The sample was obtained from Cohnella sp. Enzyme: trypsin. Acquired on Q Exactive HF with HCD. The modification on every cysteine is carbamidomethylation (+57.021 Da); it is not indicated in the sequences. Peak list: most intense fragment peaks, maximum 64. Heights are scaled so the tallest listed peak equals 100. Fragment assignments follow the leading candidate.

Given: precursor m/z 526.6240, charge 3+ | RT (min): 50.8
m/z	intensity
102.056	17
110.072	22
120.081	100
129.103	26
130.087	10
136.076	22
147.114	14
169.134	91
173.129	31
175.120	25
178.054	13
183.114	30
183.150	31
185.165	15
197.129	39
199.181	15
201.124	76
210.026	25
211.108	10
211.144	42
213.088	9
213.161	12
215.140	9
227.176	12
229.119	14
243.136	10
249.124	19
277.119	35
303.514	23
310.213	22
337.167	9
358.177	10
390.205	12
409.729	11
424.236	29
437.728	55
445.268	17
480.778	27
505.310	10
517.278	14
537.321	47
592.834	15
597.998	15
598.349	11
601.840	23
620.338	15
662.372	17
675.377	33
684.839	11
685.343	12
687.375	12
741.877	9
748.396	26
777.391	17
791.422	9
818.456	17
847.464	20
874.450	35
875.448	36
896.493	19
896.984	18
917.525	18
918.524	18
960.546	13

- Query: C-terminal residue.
  Arginine [R].

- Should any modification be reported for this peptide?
  No, nothing to report.

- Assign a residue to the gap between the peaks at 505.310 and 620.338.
  Delta = 115.028; match: aspartate (D) (residue mass 115.027).

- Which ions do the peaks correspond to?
  * 175.120 = y1 +R
* 505.310 = y4 +KTT
* 620.338 = y5 +D
* 748.396 = y6 +Q
* 847.464 = y7 +V
* 424.236 = y7++
* 960.546 = y8 +L
* 480.778 = y8++
* 537.321 = y9++ +L
* 601.840 = y10++ +E
* 675.377 = y11++ +F
* 229.119 = b2 +EV
* 592.834 = y10-H2O++
* 211.108 = b2-H2O
* 358.177 = b3-H2O
* 102.056 = a1
* 201.124 = a2
* 390.205 = internal FEL
* 120.081 = F immonium

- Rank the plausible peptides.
  EVFELLVQDKTTR
Reliability: 0.99
Probable co-eluting peptide: IPVPIVLHGGSGVPDDMIRK [z=4] - y1 147.114, b2 211.144, b3 310.213, y5 662.372, y6 777.391, y7 874.450